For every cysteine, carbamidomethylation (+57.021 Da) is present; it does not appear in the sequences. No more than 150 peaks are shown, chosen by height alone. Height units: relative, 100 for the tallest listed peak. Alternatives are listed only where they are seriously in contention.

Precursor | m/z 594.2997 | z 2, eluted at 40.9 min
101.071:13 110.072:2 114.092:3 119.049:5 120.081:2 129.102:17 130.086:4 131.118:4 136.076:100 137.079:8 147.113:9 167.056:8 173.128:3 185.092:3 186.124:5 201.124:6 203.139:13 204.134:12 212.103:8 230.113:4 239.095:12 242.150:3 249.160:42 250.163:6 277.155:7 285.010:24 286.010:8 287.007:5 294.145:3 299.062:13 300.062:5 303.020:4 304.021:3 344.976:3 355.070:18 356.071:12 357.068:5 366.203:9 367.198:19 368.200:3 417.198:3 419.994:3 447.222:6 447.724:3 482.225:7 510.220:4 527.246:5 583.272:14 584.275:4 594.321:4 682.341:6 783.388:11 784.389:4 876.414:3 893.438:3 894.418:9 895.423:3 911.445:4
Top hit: YLQTVTDYGK
Probability: 0.99
Molecular formula: C54H82N12O18
Theoretical neutral mass: 1186.5870 Da
Mass error: -1.8 ppm
Share of listed intensity explained: 65%
Cleavages seen: 8 of 9
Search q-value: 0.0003
Source protein: Apolipoprotein A-II (APOA2, P83704)
Location: 14-23
Species: Equus caballus
Observed mass: 1186.585 Da
Labelled peaks: 101.071 = immonium Q | 129.102 = y(1)-H2O+ | 130.086 = y(1)-NH3+ | 136.076 = immonium Y | 137.079 = immonium Y iso1 | 147.113 = y(1)+ | 173.128 = int. TV-CO | 186.124 = y(2)-H2O+ | 201.124 = int. TV | 204.134 = y(2)+ | 212.103 = int. QT-H2O | 230.113 = int. QT | 242.150 = int. LQ | 249.160 = a(2)+ | 250.163 = a(2)+ iso1 | 277.155 = b(2)+ | 367.198 = y(3)+ | 368.200 = y(3)+ iso1 | 417.198 = int. TVTD | 447.222 = y(8)-H2O++ | 447.724 = y(8)-H2O++ iso1 | 482.225 = y(4)+ | 583.272 = y(5)+ | 584.275 = y(5)+ iso1 | 682.341 = y(6)+ | 783.388 = y(7)+ | 784.389 = y(7)+ iso1 | 893.438 = y(8)-H2O+ | 894.418 = y(8)-NH3+ | 895.423 = y(8)-NH3+ iso1 | 911.445 = y(8)+

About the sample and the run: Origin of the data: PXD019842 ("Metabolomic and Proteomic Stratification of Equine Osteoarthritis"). organism=Equus caballus. Conditions of this sample: material: synovial fluid; extract: ProteoMiner depleted. Proteins were proteolysed with trypsin. Instrument: Q Exactive.